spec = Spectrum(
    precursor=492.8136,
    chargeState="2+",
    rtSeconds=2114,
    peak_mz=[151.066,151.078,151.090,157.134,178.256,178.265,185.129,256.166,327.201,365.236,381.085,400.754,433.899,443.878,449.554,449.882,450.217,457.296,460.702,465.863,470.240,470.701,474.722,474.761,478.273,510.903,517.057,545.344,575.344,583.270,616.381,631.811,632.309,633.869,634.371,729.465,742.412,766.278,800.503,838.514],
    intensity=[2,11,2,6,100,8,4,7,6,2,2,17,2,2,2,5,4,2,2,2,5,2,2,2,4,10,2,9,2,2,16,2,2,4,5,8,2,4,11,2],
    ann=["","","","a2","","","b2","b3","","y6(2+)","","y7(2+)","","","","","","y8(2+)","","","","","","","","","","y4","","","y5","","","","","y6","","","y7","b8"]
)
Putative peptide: AIALALREK (99%)
Mods: none | Molecular formula: C44H81N13O12 | Theoretical neutral mass: 983.6128 Da | Error: -0.1 ppm | Backbone bonds with an ion: 6 of 8 | Taxon: Homo sapiens

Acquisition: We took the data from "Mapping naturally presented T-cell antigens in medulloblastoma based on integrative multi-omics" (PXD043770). Species of origin: Homo sapiens. Recorded for this sample: material: brain tumor tissue; clinical group: medulloblastoma; extract: HLA class I immunoprecipitation (W6/32). Peptides analyzed as is, no protease digest. Setup: Orbitrap Fusion Lumos, CID.